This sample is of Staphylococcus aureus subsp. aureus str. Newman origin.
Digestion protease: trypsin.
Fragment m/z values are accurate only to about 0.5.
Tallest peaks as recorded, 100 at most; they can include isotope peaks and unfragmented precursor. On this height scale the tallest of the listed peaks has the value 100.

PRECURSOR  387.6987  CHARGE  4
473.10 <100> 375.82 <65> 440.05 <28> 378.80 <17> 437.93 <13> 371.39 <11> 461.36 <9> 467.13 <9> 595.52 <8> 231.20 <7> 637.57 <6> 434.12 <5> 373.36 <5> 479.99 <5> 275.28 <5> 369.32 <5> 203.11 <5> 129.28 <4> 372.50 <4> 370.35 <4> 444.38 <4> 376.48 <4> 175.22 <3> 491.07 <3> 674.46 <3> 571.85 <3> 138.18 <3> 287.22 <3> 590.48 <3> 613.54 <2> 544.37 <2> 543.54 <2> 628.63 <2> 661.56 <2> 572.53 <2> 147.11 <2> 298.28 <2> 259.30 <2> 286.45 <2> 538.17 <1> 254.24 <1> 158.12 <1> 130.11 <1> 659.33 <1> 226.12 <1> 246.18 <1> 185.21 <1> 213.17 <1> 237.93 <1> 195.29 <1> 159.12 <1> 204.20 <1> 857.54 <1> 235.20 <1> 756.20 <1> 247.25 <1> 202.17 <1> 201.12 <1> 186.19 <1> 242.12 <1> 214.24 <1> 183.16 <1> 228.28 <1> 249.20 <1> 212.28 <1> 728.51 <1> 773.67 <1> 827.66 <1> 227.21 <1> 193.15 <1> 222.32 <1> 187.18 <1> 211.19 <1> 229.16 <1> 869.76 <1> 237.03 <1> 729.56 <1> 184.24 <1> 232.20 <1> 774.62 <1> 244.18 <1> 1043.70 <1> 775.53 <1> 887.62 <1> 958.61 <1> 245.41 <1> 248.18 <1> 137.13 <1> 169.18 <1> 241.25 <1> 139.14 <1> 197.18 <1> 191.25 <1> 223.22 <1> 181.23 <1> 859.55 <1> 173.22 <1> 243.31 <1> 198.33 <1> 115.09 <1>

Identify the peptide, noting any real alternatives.
MVKDAEVNAEADKK
P(correct): 0.99

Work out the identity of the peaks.
275.28 y2, 138.18 y2²⁺, 461.36 y4, 590.48 y5, 437.93 y8²⁺, 595.52 y11²⁺, 440.05 y12³⁺, 473.10 y13³⁺, 231.20 b2, 674.46 b6, 479.99 b9²⁺, 544.37 b10²⁺, 637.57 b12²⁺, 373.36 y3-NH3, 467.13 y13-H2O³⁺, 203.11 a2

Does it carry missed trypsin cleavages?
The sequence shows 2: after K3 and K13.

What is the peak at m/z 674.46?
For m/z 674.46, the assignment is b6: the first 6 residues (MVKDAE), charge 1+.

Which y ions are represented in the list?
y2, y4, y5, y8, y11, y12 and y13.